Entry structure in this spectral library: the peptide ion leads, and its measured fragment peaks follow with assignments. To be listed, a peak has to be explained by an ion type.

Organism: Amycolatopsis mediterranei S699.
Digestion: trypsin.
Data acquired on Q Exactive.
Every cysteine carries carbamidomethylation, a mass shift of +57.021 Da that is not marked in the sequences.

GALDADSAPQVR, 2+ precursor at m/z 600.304
84.045	2	imm Q-NH3
86.097	100	imm L/I
101.071	10	a2
129.065	12	b2
157.133	5	int AL-CO
159.076	5	int SA
175.119	22	y1
185.128	4	int AL
187.071	5	int DA
201.123	7	int LD-CO
226.119	4	int PQ
229.117	25	int LD
242.149	18	b3
274.186	2	y2
300.155	6	int ALD
325.187	2	int PQV
357.177	12	b4
400.217	2	a5
415.181	4	int LDAD
428.213	4	b5
482.272	10	y4-NH3
499.297	58	y4
570.334	20	y5
657.367	58	y6
754.378	4	y7-H2O
755.371	2	y7-NH3
772.392	55	y7
843.431	47	y8
940.446	2	y9-H2O
958.454	57	y9
1071.535	2	y10
Confidence in the match: high, 99%

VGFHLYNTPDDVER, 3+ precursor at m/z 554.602
120.081	10	imm F
129.102	7	a2
136.076	12	imm Y
175.119	31	y1
185.092	3	int PD-CO
213.087	8	int PD
223.156	3	int HL-CO
251.150	7	int HL
285.135	3	int FH
287.133	3	y2-NH3
304.162	9	b3
328.113	7	int PDD
342.156	14	int GFH
365.671	38	y6++
403.229	27	y3
441.222	9	b4
455.240	9	int GFHL
464.212	3	y8-H2O++
518.255	31	y4
633.282	52	y5
713.308	3	y6-NH3
717.369	12	b6
730.334	100	y6
831.412	18	b7
932.455	4	b8
Confidence in the match: high, 99%

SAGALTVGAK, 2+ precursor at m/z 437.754
72.081	8	imm V
74.061	2	imm T
84.081	3	imm K-NH3
86.097	27	imm L/I
101.071	5	int AG-CO
129.066	5	int AG
129.102	6	y1-H2O
130.086	2	y1-NH3
131.081	100	a2
147.113	7	y1
159.076	45	b2
197.128	4	int LT-H2O
198.088	1	b3-H2O
201.124	2	y2-NH3
215.139	3	int LT
216.098	19	b3
218.150	3	y2
242.151	1	int GAL
259.141	4	a4
269.124	1	b4-H2O
275.171	15	y3
287.135	3	b4
329.181	2	int TVGA
343.199	2	int GALT
374.239	8	y4
475.286	10	y5
588.370	7	y6
716.431	9	y8
Confidence in the match: high, 99%